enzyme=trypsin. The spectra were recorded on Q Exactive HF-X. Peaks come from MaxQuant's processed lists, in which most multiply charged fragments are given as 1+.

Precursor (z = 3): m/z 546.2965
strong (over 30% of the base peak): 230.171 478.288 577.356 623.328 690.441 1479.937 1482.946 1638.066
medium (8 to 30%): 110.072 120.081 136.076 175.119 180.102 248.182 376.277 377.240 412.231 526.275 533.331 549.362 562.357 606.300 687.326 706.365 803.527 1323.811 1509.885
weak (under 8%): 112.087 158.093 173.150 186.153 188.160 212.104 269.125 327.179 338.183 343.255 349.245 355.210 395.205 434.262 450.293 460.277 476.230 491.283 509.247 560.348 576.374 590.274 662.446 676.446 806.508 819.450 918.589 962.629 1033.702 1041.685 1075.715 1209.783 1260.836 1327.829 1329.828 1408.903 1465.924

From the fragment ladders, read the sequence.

Precursor: m/z 546.2965; charge: 3+; neutral mass: 1635.868 Da.

Starting from water plus a proton (19.018), the y series reads from the C-terminus:
y1 175.119: +156.101 = R
y(n) 476.230: +301.111 = a gap (could be D + W, in either order)
y(n) 590.274: +114.044 = N
y(n) 687.326: +97.052 = P
Last y -> MH+ (whole peptide): 949.55 = an unassigned stretch

Here is the b series, read from the N-terminus and starting from a proton (1.007):
b1 377.240: +376.233 = F with the terminal +229.16
b2 478.288: +101.048 = T
b3 577.356: +99.068 = V
b4 690.441: +113.085 = L/I
b5 803.527: +113.086 = L/I

Joining the ladders at b 803.527 and y 687.326: 147.03 = M(+15.99)

Sequence with mass gaps: (+229.16)-FTVLLM(+15.99)PN<gap 301.111>R. L is written for L/I.

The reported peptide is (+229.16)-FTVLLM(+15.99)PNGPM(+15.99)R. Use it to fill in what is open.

301.111: GPM(+15.99), 301.110 by calculation
Its calculated mass is 1635.868 Da, and the precursor gives 1635.868.

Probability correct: 99%
Ions assigned: y6-CH4SO 623.328, b4 690.441, b3 577.356, cleaved tag 230.171, b2 478.288, y6 687.326, b5 803.527, b1 377.240, y4-CH4SO 412.231, a3 549.362, y1 175.119, y5-CH4SO 526.275, F immonium 120.081, a1 349.245, a4 662.446, y4 476.230, y5 590.274, y3-CH4SO 355.210, b2-H2O 460.277, a2 450.293, y1-NH3 158.093, R-NH3 immonium 112.087, internal PNG 269.125